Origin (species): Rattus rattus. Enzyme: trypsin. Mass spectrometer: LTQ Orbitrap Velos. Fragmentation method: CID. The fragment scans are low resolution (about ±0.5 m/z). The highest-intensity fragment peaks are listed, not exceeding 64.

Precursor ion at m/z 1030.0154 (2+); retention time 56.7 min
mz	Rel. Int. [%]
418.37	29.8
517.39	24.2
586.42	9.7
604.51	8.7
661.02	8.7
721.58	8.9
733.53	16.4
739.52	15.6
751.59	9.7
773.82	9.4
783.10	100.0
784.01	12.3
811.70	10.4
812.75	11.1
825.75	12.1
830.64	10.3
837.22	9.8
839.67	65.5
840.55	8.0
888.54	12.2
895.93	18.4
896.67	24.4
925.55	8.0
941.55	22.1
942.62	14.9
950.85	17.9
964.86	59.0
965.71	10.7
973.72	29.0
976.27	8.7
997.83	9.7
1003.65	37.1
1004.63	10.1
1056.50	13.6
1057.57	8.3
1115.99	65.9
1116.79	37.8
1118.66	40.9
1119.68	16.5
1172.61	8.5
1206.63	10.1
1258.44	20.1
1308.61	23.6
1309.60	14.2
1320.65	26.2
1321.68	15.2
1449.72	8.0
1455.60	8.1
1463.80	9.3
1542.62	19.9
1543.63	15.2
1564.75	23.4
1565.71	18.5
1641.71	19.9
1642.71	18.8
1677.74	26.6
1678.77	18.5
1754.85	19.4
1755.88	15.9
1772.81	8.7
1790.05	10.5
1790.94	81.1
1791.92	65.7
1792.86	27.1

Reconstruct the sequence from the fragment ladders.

The precursor ion at m/z 1030.0154 carries charge 2+, so its neutral mass is 2058.016 Da.

y series, C-terminal end first, starting from the mass of water plus a proton (19.018):
y? 739.52: +720.50 = an unresolved gap
y? 941.55: +202.03 = a gap (could be A + M, or D + S, or T + T, in either order)
y? 1056.50: +114.95 = D
y? 1308.61: +252.11 = a gap (could be D + H, in either order)
y? 1455.60: +146.99 = F
y? 1542.62: +87.02 = S
y? 1641.71: +99.09 = V
End of the y ladder to MH+: 417.31 = L/I with the terminal +304.21

b ladder, starting at 1.007 for a proton, read from the N-terminus:
b1 418.37: +417.36 = L/I with the terminal +304.21
b2 517.39: +99.02 = V
b3 604.51: +87.12 = S
b4 751.59: +147.08 = F
b5 888.54: +136.95 = H
b6 1003.65: +115.11 = D
b7 1118.66: +115.01 = D
b9 1320.65: +201.99 = a gap (could be A + M, or D + S, or T + T, in either order)
b10 1449.72: +129.07 = E
b11 1564.75: +115.03 = D
b12 1677.74: +112.99 = L/I
b13 1790.94: +113.20 = L/I
The whole peptide (MH+ - H2O) lies 250.07 above the last b ion, matching a gap (could be H + L/I, or S + Y, in either order)

Together the steps give [iTRAQ8plex]-LVSFHDD(201.99 Da)EDLL(250.07 Da), with each open stretch written as its mass. Mass does not tell L from I, so L stands for either.

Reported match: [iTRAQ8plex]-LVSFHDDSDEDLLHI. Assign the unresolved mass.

The gap of 201.99 is SD, calculated 202.059.
The gap of 250.07 is HI, calculated 250.143.
The peptide's calculated mass is 2058.021 Da.

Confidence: near certain, 99%
Fragment ions: y6 739.52, y8 941.55, y9 1056.50, y11 1308.61, y12 1455.60, y13 1542.62, y14 1641.71, b1 418.37, b2 517.39, b3 604.51, b4 751.59, b5 888.54, b6 1003.65, b7 1118.66, b9 1320.65, b9^2 661.02, b10 1449.72, b11 1564.75, b11^2 783.10, b12 1677.74, b12^2 839.67, b13 1790.94, b14^2 964.86, b4-H2O 733.53, b13-H2O 1772.81, b3-H2O or y10^2 586.42, y8 M+1 942.62, b6 M+1 1004.63, y9 M+1 1057.57, b7 M+1 1119.68, y11 M+1 1309.60, b9 M+1 1321.68, y13 M+1 1543.63, b11 M+1 1565.71, y14 M+1 1642.71, b12 M+1 1678.77, b13 M+1 1791.92